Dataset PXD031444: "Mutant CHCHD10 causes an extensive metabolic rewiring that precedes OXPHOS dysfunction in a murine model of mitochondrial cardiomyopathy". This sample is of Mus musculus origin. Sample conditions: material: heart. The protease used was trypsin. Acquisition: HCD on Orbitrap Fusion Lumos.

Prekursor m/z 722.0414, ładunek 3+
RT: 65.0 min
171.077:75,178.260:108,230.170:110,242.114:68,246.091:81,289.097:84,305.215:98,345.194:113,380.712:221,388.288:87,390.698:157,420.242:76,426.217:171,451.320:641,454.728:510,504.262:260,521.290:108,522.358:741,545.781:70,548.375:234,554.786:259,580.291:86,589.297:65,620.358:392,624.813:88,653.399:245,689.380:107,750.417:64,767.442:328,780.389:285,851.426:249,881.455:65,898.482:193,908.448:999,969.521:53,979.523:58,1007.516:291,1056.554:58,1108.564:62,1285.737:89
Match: (+304.21)-DTVC(+57.02)AGVTSAMNMAK(+304.21)
Reliability: almost certain, 99%
Next best: none found
Chemical formula: C77[13C]14H156N20[15N]4O29S3 | Calculated mass: 2163.0983 Da | Matched intensity: 64% | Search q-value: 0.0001 | Taxon: Mus musculus | Order taken from the database: none
Fragment matches: int. MN = 246.091, int. C(+57.02)AG = 289.097, cleaved tag = 305.215, b1 = 420.242, y1 = 451.320, b2 = 521.290, y2 = 522.358, b3 = 620.358, y3 = 653.399, y4-NH3 = 750.417, y4 = 767.442, b4 = 780.389, b5 = 851.426, y5-NH3 = 881.455, y5 = 898.482, b6 = 908.448, y6 = 969.521, a7 = 979.523, b7 = 1007.516, y7 = 1056.554, b8 = 1108.564